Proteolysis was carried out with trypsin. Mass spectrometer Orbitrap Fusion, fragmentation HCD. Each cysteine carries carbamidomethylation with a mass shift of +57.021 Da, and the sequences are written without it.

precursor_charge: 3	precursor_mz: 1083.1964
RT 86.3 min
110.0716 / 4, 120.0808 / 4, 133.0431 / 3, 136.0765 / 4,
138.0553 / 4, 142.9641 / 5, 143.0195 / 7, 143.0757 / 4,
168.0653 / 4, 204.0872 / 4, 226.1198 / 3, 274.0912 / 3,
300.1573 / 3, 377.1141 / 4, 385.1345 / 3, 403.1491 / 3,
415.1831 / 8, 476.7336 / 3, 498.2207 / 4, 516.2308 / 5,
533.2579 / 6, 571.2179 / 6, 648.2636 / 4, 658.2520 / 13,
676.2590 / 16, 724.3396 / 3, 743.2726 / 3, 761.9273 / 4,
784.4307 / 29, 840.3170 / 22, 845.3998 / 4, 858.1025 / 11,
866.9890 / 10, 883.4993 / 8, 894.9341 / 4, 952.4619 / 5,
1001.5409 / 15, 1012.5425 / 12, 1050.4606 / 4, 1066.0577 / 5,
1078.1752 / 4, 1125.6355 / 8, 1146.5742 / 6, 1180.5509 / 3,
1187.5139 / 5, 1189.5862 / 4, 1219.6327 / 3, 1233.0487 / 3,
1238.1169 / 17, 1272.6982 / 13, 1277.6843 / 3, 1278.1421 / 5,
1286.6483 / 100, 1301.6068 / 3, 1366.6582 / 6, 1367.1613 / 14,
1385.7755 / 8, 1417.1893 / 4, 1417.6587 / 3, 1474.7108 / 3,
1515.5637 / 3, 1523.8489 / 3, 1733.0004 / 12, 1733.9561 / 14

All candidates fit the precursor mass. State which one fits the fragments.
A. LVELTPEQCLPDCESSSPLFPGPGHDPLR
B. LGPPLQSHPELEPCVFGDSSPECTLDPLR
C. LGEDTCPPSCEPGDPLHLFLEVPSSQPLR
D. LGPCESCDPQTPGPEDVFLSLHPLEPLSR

C (LGEDTCPPSCEPGDPLHLFLEVPSSQPLR). For the b and y ions, the match counts are 0 for A, 0 for B, 22 for C and 0 for D.

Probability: 0.90
Peak labels: 1286.6483 y23++ | 784.4307 y7+ | 1238.1169 y22++ | 676.2590 b6+ | 1001.5409 y18++ | 1367.1613 y24++ isotope | 658.2520 b6-H2O+ | 1272.6982 y11+ | 1733.0004 y15+ | 1012.5425 y9+ | 866.9890 y15++ | 415.1831 b4+ | 1385.7755 y12+ | 1125.6355 y10+ | 883.4993 y8+ | 571.2179 int PPSCE | 1366.6582 y24++ | 516.2308 b5+ | 1278.1421 y23-NH3++ | 1066.0577 y19++ | 498.2207 b5-H2O+ | 120.0808 immonium F | 761.9273 y13++ | 110.0716 immonium H | 648.2636 a6+ | 1417.1893 y25++ | 377.1141 int DTC | 1189.5862 y21++ | 133.0431 immonium C(cam) | 1515.5637 b14+ | 403.1491 int GEDT | 1474.7108 y26++ | 300.1573 b3+ | 226.1198 int QP